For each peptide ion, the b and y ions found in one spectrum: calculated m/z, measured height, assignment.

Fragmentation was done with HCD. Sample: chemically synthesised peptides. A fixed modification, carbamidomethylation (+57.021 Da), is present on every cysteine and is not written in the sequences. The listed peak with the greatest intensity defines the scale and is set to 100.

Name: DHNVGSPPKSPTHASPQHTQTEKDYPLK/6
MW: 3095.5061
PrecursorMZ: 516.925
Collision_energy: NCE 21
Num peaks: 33
147.113 46 y1
253.093 100 b2
262.117 16 b5++
305.633 30 b6++
318.174 17 y5++
354.159 11 b7++
357.250 46 y3
367.136 26 b3
382.221 9 y6++
408.215 23 y10+++
452.221 74 b13+++
453.902 22 y11+++
466.204 24 b4
475.901 44 b14+++
496.588 9 y12+++
497.266 14 y8++
504.911 73 b15+++
510.249 47 b10++
520.313 43 y4
528.939 53 y13+++
557.949 53 y14+++
561.295 31 y9++
579.948 45 b17+++
581.628 46 y15+++
609.299 32 b12++
610.258 98 b6
611.819 64 y10++
625.635 12 b18+++
627.315 33 y16+++
635.340 15 y5
680.349 22 y11++
778.700 11 b22+++
792.904 12 y13++

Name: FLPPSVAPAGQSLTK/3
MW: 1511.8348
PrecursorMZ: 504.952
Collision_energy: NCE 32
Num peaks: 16
147.113 13 y1
248.160 10 y2
261.160 63 b2
358.213 8 b3
401.227 100 y8++
448.277 13 y4
542.297 25 b5
578.322 10 y12++
626.848 57 y13++
633.357 42 y6
641.366 99 b6
704.394 40 y7
712.403 51 b7
801.446 83 y8
872.484 9 y9
1058.584 8 y11

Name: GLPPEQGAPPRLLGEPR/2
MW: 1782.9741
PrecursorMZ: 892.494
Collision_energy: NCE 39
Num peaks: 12
171.113 3 b2
175.119 29 y1
272.172 100 y2
517.809 6 y9++
645.867 4 y12++
684.404 4 y6
758.915 4 y14++
807.442 31 y15++
1034.611 4 y9
1383.774 3 b14
1512.817 11 b15
1516.823 2 y14

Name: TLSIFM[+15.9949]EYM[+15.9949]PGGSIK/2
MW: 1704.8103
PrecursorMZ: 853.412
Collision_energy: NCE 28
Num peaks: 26
147.113 6 y1
215.139 35 b2
260.197 4 y2
302.171 36 b3
347.229 5 y3
404.250 4 y4
415.255 5 b4
461.272 3 y5
558.325 100 y6
562.324 2 b5
572.754 5 y10++
646.289 25 y11++
702.831 3 y12++
705.360 22 y7
709.359 2 b6
746.347 4 y13++
838.401 2 b7
868.423 28 y8
997.466 35 y9
1001.465 2 b8
1144.501 35 y10
1148.500 3 b9
1291.570 49 y11
1404.654 6 y12
1446.628 1 b13
1491.686 13 y13

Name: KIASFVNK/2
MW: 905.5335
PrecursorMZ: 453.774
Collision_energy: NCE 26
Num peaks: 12
147.113 9 y1
242.186 11 b2
261.156 14 y2
313.223 1 b3
360.224 4 y3
507.293 3 y4
547.324 5 b5
594.325 10 y5
646.392 8 b6
665.362 100 y6
760.435 6 b7
778.446 61 y7

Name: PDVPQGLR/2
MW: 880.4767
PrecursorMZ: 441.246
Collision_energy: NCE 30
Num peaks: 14
175.119 4 y1
213.087 75 b2
285.672 11 y5++
288.203 1 y2
312.155 19 b3
335.206 3 y6++
345.224 3 y3
409.208 1 b4
473.283 4 y4
537.267 1 b5
570.336 100 y5
594.288 1 b6
669.404 19 y6
784.431 22 y7

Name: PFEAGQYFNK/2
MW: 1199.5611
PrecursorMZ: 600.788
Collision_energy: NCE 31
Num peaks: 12
147.113 49 y1
245.128 92 b2
261.156 37 y2
374.171 43 b3
408.224 29 y3
445.208 19 b4
571.287 28 y4
630.288 13 b6
756.367 61 y6
827.405 71 y7
956.447 100 y8
1103.516 63 y9

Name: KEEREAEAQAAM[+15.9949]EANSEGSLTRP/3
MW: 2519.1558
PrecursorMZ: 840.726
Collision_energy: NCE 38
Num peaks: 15
272.172 28 y2
472.228 55 b8++
480.741 45 y9++
536.257 39 b9++
571.775 61 b10++
607.294 25 b11++
630.357 93 y6
759.400 34 y7
846.432 57 y8
872.411 31 b7
943.448 77 b8
960.474 100 y9
1031.512 70 y10
1071.506 29 b9
1160.554 41 y11

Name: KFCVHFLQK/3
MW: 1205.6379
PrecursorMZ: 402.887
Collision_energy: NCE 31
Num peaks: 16
147.113 78 y1
275.171 36 y2
276.171 11 b2
386.229 8 y6++
388.255 54 y3
410.202 36 b6++
436.201 10 b3
466.245 100 y7++
466.744 47 b7++
530.773 6 b8++
535.324 79 y4
539.779 84 y8++
771.451 45 y6
819.397 15 b6
931.482 21 y7
932.481 27 b7

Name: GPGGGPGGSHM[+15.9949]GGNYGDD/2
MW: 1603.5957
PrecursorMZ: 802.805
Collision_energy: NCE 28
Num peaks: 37
134.045 3 y1
155.081 21 b2
212.103 15 b3
249.072 16 y2
269.124 23 b4
306.093 9 y3
326.146 49 b5
423.199 5 b6
469.157 35 y4
480.220 11 b7
537.242 7 b8
568.731 30 b14++
583.199 7 y5
624.274 6 b9
640.236 27 y13++
650.262 73 b15++
668.747 11 y14++
678.773 33 b16++
697.242 20 y7
697.257 20 y15++
725.768 8 y16++
736.286 100 b17++
761.333 23 b10
774.294 22 y17++
844.278 9 y8
908.368 19 b11
965.389 6 b12
981.337 9 y9
1022.411 6 b13
1068.369 6 y10
1125.390 11 y11
1136.454 22 b14
1182.412 5 y12
1279.464 32 y13
1336.486 14 y14
1393.507 6 y15
1450.529 13 y16

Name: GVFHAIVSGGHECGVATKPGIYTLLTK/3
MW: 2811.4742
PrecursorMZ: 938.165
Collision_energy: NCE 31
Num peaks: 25
147.113 27 y1
157.097 10 b2
248.160 38 y2
361.245 20 y3
426.265 9 y7++
441.224 45 b4
512.262 100 b5
575.376 9 y5
596.299 15 b12++
625.346 53 b6
676.314 19 b13++
704.825 25 b14++
724.414 33 b7
754.359 23 b15++
789.878 25 b16++
840.402 13 b17++
904.449 16 b18++
1001.525 18 y19++
1005.598 91 y9
1045.041 15 y20++
1094.575 30 y21++
1151.117 27 y22++
1186.636 28 y23++
1234.741 14 y11
1305.778 23 y12

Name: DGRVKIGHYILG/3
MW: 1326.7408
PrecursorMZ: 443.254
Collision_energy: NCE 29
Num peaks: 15
189.123 19 y2
278.664 1 b5++
302.207 1 y3
329.157 1 b3
335.206 1 b6++
386.721 7 y7++
428.225 1 b4
432.246 28 b8++
513.778 83 b9++
556.320 40 b5
570.320 100 b10++
626.862 5 b11++
669.404 1 b6
772.435 1 y7
863.485 1 b8

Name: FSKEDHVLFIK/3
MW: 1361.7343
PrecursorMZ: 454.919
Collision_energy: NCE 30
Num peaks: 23
147.113 100 y1
235.108 25 b2
260.197 49 y2
372.669 46 b6++
378.742 13 y6++
407.265 32 y3
422.203 51 b7++
436.255 4 y7++
478.745 66 b8++
500.777 7 y8++
520.349 71 y4
552.280 25 b9++
564.824 45 y9++
607.272 14 b5
608.340 98 y10++
619.418 33 y5
744.331 50 b6
756.477 15 y6
843.400 10 b7
871.504 14 y7
956.484 42 b8
1000.546 37 y8
1103.552 10 b9